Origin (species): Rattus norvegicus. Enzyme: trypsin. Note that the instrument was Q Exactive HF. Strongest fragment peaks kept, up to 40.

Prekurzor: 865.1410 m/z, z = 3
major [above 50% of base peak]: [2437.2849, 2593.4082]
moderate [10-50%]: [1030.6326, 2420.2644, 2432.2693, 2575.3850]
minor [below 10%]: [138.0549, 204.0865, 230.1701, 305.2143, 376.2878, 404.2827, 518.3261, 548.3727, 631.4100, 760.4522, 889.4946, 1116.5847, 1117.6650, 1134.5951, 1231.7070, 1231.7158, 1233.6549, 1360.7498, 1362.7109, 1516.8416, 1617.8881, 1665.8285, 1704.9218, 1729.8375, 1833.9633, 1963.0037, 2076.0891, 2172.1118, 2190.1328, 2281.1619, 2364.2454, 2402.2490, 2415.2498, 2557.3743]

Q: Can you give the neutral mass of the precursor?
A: (m/z − 1.00728) × 3 = 2592.401 Da.

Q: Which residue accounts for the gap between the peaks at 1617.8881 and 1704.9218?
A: A difference of 87.0337 is observed; it matches serine (S), residue mass 87.0320.

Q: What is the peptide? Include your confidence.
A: [TMTpro]-VNLEESTGVENSPTGARPK[TMTpro]
How sure: 99%

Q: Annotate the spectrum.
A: 305.2143 intact tag | 376.2878 a1 | 404.2827 b1 | 518.3261 b2 | 548.3727 y2 | 631.4100 b3 | 760.4522 b4 | 889.4946 b5 | 1030.6326 y7 | 1116.5847 b8-H2O | 1117.6650 y8 | 1134.5951 b8 | 1231.7070 y9 | 1233.6549 b9 | 1360.7498 y10 | 1362.7109 b10 | 1516.8416 y12 | 1617.8881 y13 | 1704.9218 y14 | 1833.9633 y15 | 1963.0037 y16 | 2076.0891 y17 | 2172.1118 y18-H2O | 2190.1328 y18 | 2593.4082 precursor

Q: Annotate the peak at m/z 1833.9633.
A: m/z 1833.9633 is y15: the last 15 residues (ESTGVENSPTGARPK), charge 1+.

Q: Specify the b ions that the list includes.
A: b1, b2, b3, b4, b5, b8, b9 and b10.

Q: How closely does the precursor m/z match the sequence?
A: From the calculated m/z, 865.1408, an error of +0.3 ppm follows.

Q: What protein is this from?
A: Sec1 family domain-containing protein 1 (Scfd1, Q62991), residues 287 to 305.